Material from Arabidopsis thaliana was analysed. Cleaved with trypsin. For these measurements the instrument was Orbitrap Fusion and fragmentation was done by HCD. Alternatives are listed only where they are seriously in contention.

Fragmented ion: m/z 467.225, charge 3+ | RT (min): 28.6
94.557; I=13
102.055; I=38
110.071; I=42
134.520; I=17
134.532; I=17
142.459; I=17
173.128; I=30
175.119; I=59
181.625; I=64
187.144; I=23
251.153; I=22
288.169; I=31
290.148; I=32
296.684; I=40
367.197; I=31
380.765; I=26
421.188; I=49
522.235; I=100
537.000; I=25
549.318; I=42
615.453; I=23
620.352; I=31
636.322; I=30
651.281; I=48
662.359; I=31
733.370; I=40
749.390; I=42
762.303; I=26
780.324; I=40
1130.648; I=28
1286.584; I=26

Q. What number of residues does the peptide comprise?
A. 12 amino acid residues.

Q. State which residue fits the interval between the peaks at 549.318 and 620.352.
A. The step is 71.034; alanine (A) has residue mass 71.037 and matches it.

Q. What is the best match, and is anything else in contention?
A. ILHNAAEETMDR
Confidence: confident

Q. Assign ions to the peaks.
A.
102.06  imm. E
110.07  imm. H
175.12  y1
251.15  int. LH
290.15  y2
421.19  y3
522.24  y4
549.32  b5
620.35  b6
651.28  y5
749.39  b7
762.30  y6-H2O
780.32  y6
1286.58  y11

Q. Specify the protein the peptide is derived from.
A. Probable inactive ATP-dependent zinc metalloprotease FTSHI 5, chloroplastic (FTSHI5, F4J3N2), residues 963 to 974; it is shared, with other genes numbering 4.

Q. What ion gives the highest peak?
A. The m/z 522.235 peak is y4, meaning the last 4 residues (TMDR), charge 1+.